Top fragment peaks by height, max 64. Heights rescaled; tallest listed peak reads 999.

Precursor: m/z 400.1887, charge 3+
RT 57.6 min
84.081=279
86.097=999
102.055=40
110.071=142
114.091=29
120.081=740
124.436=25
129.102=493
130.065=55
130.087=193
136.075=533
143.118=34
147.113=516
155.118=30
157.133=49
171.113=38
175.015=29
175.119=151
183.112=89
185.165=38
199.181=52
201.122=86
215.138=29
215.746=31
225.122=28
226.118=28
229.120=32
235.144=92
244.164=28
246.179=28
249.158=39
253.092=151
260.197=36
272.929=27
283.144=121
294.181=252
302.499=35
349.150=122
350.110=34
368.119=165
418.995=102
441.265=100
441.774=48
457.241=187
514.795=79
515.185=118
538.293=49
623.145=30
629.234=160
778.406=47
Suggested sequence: DHDFNIYFK [firm, 99%]
PTMs: none; Calculated monoisotopic mass: 1197.5455 Da; Precursor error: -1.0 ppm; Share of listed intensity explained: 73%; Species: Nasonia vitripennis; Neutral mass: 1197.544 Da; Residues the ladder does not order: D1-H2
Peak labels: 147.113: y1; 294.181: y2; 457.241: y3; 253.092: b2; 368.119: b3; 515.185: b4; 629.234: b5; 129.102: y1-H2O; 130.087: y1-NH3; 350.110: b3-H2O; 84.081: immonium K-NH3; 86.097: immonium L/I; 110.071: immonium H; 120.081: immonium F; 136.075: immonium Y

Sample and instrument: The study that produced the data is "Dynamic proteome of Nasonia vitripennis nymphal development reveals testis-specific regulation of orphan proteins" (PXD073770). Origin (species): Nasonia vitripennis. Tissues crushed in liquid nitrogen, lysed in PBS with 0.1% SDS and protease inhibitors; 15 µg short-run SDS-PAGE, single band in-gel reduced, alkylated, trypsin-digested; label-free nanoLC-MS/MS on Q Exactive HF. The protease used was trypsin. Acquired on Q Exactive HF.